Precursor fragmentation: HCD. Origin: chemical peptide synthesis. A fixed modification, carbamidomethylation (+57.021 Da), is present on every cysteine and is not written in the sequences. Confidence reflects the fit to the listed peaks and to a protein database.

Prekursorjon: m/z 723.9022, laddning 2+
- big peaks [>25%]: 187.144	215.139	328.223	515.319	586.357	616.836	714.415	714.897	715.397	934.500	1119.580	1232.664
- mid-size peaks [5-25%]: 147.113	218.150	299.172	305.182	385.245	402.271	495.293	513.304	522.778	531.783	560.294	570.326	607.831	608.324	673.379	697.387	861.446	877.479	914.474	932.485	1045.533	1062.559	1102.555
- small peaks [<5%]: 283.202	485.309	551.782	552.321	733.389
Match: TLLGQGYQAPLSAK - almost certain, 99%
Modified residues: none
Molecular formula: C65H107N17O20
Precursor error: +1.4 ppm
Matched intensity: 98%
Bonds covered: 12 of 13
Measured neutral mass: 1445.790 Da
Ion assignments:
147.113	y1
218.150	y2
305.182	y3
515.319	y5
586.357	y6
714.415	y7
877.479	y8
934.500	y9
1062.559	y10
531.783	y10++
1119.580	y11
560.294	y11++
1232.664	y12
616.836	y12++
673.379	y13++
215.139	b2
328.223	b3
385.245	b4
513.304	b5
570.326	b6
733.389	b7
861.446	b8
932.485	b9
697.387	y7-NH3
1045.533	y10-NH3
522.778	y10-H2O++
1102.555	y11-NH3
551.782	y11-NH3++
607.831	y12-H2O++
608.324	y12-NH3++
495.293	b5-H2O
914.474	b9-H2O
187.144	a2
485.309	a5
714.897	precursor-H2O++
299.172	internal-LGQ
715.397	precursor-H2O++ isotope